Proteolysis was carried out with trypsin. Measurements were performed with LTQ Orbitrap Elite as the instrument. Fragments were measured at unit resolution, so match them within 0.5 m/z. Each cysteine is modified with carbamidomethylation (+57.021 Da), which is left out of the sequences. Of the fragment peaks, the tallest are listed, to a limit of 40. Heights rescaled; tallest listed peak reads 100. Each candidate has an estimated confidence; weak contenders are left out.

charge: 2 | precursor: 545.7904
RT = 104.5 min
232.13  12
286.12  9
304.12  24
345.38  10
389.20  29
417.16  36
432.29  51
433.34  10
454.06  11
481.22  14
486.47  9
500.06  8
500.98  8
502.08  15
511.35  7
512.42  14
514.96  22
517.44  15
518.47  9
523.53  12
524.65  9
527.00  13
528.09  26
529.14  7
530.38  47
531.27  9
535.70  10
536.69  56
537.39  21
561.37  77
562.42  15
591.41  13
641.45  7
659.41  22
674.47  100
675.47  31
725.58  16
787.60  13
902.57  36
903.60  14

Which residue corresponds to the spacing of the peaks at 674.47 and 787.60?
Observed difference: 113.13. Matching residue: leucine or isoleucine (L/I). Residue mass: 113.08.

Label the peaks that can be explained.
232.13,y2
345.38,y3
432.29,y4
561.37,y5
674.47,y6
787.60,y7
902.57,y8
304.12,b3
417.16,b4
530.38,b5
659.41,b6
286.12,b3-H2O
512.42,b5-H2O
641.45,b6-H2O
389.20,a4
536.69,parent-H2O²⁺
433.34,y4 isotope
531.27,b5 isotope
562.42,y5 isotope
675.47,y6 isotope
903.60,y8 isotope

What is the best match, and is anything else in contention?
TSDILESLGR (secure)

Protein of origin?
Periostin (POSTN, A0A8D1DPX1), residues 256 to 265; the same sequence is also encoded elsewhere (other genes: 4).